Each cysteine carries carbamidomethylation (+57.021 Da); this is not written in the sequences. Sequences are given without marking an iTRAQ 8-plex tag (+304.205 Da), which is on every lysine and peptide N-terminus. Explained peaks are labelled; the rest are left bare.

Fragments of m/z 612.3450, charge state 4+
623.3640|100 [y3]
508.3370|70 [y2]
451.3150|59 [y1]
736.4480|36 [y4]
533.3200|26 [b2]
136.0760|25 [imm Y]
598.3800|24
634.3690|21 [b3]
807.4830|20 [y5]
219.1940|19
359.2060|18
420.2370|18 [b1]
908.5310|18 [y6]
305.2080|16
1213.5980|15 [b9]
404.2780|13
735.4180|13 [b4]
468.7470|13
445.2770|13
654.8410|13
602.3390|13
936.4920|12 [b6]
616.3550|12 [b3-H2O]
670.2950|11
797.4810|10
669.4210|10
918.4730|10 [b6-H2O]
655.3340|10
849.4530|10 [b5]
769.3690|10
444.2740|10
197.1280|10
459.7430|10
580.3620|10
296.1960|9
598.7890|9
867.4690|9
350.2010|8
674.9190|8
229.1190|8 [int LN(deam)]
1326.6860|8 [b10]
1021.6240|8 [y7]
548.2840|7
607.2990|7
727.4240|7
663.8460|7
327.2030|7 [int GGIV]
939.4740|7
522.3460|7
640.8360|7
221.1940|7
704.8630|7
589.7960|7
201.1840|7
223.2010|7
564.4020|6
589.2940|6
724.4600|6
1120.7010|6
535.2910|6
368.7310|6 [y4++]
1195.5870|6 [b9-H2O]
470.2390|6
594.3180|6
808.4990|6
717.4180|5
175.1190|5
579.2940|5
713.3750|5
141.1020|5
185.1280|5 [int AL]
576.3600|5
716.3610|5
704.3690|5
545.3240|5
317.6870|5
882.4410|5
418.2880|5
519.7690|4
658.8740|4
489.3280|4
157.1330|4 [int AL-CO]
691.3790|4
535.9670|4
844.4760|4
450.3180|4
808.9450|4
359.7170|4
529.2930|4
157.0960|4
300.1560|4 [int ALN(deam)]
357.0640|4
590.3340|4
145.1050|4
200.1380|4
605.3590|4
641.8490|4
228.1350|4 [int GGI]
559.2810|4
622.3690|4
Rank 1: DLTTNSYGGIVLTALN(deam)GK (confidence 0.99)
Elemental formula: C94[13C]14H180N26[15N]2O35; Calculated mass: 2445.3576 Da; Mass error: -2.7 ppm; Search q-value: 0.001; Protein: Uncharacterized protein (PTTT1_LOCUS41998, A0A8J9SC95); Residues: 146-163; Organism: Phaeodactylum tricornutum; Residues whose order the peaks leave open: Y7-G9

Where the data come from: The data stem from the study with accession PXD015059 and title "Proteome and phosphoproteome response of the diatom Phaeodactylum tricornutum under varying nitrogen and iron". organism=Phaeodactylum tricornutum. Sample details: material: cells. Peptides were generated by digestion with trypsin. Acquisition instrument: LTQ Orbitrap Velos.